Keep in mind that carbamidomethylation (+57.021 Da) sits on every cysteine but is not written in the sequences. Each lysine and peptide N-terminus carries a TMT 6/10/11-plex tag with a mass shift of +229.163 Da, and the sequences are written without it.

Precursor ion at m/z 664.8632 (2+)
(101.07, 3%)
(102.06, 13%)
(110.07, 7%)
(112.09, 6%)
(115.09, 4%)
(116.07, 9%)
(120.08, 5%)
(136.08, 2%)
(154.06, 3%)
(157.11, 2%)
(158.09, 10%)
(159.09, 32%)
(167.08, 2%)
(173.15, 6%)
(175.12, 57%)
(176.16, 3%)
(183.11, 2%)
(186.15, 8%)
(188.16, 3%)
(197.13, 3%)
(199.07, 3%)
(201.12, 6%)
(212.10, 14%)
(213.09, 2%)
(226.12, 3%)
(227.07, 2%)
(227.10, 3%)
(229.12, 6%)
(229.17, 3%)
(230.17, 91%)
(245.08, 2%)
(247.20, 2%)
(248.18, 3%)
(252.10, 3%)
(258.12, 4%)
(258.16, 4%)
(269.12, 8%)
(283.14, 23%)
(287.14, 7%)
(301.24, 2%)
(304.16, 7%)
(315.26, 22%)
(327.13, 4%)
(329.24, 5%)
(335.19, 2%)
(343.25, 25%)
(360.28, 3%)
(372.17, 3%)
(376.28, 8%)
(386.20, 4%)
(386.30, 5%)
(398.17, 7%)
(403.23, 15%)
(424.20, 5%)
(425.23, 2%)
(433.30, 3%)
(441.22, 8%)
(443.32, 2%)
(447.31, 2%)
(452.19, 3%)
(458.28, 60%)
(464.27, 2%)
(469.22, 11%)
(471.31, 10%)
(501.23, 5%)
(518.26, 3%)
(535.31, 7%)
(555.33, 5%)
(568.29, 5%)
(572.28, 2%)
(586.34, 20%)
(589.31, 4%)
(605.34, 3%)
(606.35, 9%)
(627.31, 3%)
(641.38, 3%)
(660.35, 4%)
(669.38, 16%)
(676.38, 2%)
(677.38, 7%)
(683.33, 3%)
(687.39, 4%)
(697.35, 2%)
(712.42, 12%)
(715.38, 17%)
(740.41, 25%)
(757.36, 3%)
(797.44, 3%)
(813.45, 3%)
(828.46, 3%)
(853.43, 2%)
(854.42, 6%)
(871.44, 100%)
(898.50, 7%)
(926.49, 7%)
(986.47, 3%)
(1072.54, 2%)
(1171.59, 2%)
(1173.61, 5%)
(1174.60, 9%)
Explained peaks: y1 = 175.12 | y2 = 304.16 | y3 = 403.23 | y4 = 589.31 | y5 = 660.35 | y7 = 871.44 | y8 = 986.47 | b1 = 343.25 | b2 = 458.28 | b3 = 555.33 | b4 = 669.38 | b5 = 740.41 | b6 = 926.49 | y1-H2O = 157.11 | y1-NH3 = 158.09 | y2-NH3 = 287.14 | y3-NH3 = 386.20 | y4-NH3 = 572.28 | y6-NH3 = 757.36 | y7-H2O = 853.43 | y7-NH3 = 854.42 | a1 = 315.26 | a4 = 641.38 | a5 = 712.42 | a6 = 898.50 | int VE-CO = 201.12 | int PN = 212.10 | int DP = 213.09 | int VE = 229.12 | int AW = 258.12 | int PNA = 283.14 | int DPN = 327.13 | int NAW = 372.17 | int DPNA = 398.17 | int PNAW = 469.22 | int PNAWV = 568.29 | immonium E = 102.06 | immonium R-NH3 = 112.09 | immonium W = 159.09 | whole tag = 230.17
Leading candidate: IDPNAWVER
Probability correct: 0.99
Molecular formula: C57[13C]4H94N15[15N]O17
Monoisotopic mass: 1327.7087 Da
Cleavages seen: 8 of 8
Protein's organism: Escherichia coli
Precursor neutral mass: 1327.712 Da
Order taken from the database: none

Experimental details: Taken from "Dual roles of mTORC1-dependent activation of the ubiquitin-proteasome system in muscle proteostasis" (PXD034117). Derived from Mus musculus. Experimental condition: material: skeletal muscle. The digesting enzyme was trypsin. Instrument used: Q Exactive HF.